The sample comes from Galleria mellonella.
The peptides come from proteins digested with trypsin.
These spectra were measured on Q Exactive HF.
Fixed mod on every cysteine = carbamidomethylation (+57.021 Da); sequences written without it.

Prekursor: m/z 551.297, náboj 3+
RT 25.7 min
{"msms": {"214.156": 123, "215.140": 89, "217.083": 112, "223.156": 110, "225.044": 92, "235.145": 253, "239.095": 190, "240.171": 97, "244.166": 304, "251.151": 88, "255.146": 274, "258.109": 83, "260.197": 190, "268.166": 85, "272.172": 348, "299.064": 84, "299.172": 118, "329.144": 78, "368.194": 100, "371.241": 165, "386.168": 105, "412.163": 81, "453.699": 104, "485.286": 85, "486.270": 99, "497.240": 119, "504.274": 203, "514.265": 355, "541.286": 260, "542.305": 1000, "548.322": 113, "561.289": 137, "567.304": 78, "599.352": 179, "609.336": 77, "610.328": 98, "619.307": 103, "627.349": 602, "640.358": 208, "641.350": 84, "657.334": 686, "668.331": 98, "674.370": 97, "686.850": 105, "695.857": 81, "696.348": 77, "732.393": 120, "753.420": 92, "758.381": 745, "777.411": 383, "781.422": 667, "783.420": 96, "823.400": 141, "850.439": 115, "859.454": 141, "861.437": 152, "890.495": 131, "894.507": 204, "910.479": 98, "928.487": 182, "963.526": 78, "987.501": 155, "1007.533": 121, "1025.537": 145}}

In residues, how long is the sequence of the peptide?
Number of residues: 16.

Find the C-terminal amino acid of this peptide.
Arginine, symbol R.

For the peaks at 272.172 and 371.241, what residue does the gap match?
The peaks are 99.069 apart, matching valine (V) with residue mass 99.068.

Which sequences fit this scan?
#1 KGAQEIPGLTDGNVPR, firm, 99%

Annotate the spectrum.
272.172 y2 | 371.241 y3 | 485.286 y4 | 542.305 y5 | 657.334 y6 | 758.381 y7 | 928.487 y9 | 1025.537 y10 | 514.265 b5 | 627.349 b6 | 781.422 b8 | 894.507 b9 | 255.146 y2-NH3 | 910.479 y9-H2O | 1007.533 y10-H2O | 504.274 y10-H2O 2+ | 368.194 b4-NH3 | 497.240 b5-NH3 | 609.336 b6-H2O | 486.270 a5 | 599.352 a6 | 215.140 internal LT | 217.083 internal TD | 258.109 internal QE | 268.166 internal IPG | 329.144 internal AQE | 386.168 internal GAQE

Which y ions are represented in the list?
y2, y3, y4, y5, y6, y7, y9 and y10.

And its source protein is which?
40S ribosomal protein S6 (Rps6, A0A3G1T1D9), residues 116 to 131.

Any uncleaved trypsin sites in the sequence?
The missed-cleavage count is 1, with no cut after K1.

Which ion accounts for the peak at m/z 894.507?
m/z 894.507 corresponds to b9, i.e. the first 9 residues (KGAQEIPGL), charge 1+.